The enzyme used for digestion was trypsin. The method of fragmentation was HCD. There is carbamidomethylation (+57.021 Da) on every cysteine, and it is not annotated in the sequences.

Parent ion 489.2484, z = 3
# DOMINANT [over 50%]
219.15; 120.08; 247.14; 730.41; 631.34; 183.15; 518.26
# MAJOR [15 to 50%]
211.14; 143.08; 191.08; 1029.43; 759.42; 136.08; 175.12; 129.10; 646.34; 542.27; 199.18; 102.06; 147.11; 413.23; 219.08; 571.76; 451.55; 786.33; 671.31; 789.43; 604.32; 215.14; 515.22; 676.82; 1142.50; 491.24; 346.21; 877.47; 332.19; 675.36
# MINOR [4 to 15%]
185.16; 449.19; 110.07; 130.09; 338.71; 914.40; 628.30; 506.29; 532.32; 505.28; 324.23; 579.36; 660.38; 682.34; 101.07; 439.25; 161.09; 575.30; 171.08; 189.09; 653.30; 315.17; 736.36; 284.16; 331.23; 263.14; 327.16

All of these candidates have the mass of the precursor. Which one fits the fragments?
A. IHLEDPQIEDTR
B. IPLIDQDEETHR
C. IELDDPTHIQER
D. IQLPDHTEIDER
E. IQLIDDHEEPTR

B

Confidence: confident
Annotation:
a_2 183.15
b_2 211.14
y_8 1029.43
y_1 175.12
y_4 542.27
imm. E 102.06
y_3 413.23
y_9++ 571.76
y_11+++ 451.55
y_6 786.33
y_5 671.31
y_8++ 515.22
y_11++ 676.82
y_9 1142.50
y_7-NH3++ 449.19
imm. H 110.07
y_7 914.40
y_10++ 628.30
b_3 324.23
internal PLIDQD 682.34
imm. Q 101.07
internal PLID 439.25
y_5-H2O 653.30
y_5-H2O++ 327.16